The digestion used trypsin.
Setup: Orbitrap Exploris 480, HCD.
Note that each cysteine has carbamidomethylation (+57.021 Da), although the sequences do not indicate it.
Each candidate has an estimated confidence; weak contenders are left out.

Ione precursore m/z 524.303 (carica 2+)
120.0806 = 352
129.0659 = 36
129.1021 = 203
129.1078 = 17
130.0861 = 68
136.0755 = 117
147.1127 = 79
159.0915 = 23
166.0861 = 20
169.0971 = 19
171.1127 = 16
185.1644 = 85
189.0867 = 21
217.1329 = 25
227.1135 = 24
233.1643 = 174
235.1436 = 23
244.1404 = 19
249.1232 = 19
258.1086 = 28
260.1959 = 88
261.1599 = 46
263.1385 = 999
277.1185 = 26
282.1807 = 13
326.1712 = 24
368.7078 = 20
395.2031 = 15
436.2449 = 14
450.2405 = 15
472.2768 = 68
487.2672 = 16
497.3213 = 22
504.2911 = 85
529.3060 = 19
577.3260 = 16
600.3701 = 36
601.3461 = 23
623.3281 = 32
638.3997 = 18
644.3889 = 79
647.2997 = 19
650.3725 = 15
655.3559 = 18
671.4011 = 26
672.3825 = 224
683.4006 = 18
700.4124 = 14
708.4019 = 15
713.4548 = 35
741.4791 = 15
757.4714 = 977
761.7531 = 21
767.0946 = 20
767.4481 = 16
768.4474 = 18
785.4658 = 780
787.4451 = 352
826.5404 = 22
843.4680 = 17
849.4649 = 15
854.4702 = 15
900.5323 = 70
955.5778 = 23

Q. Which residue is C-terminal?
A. Phenylalanine, symbol F.

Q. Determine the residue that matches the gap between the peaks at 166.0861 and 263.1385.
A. The gap is 97.0524, which matches proline (P), residue mass 97.0528.

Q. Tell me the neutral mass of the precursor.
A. Multiplying (m/z − 1.00728) by 2 gives a neutral mass of 1046.591 Da.

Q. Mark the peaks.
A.
  166.0861 y1
  263.1385 y2
  700.4124 y6
  787.4451 y7
  900.5323 y8
  261.1599 b2
  504.2911 b4
  601.3461 b5
  672.3825 b6
  785.4658 b7
  487.2672 b4-17
  655.3559 b6-17
  767.4481 b7-18
  233.1643 a2
  644.3889 a6
  757.4714 a7
  169.0971 PA internal
  244.1404 SR internal
  282.1807 PAL internal
  120.0806 immonium F

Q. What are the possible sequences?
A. FLSRPALPF (prob. 0.99)

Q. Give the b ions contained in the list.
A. b2, b4, b5, b6 and b7.

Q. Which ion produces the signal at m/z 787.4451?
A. The ion observed at m/z 787.4451 is y7. It represents the last 7 residues (SRPALPF), charge 1+.

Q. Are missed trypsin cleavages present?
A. No.

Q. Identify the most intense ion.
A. m/z: 263.1385 | Ion: y2 | Description: the last 2 residues (PF), charge 1+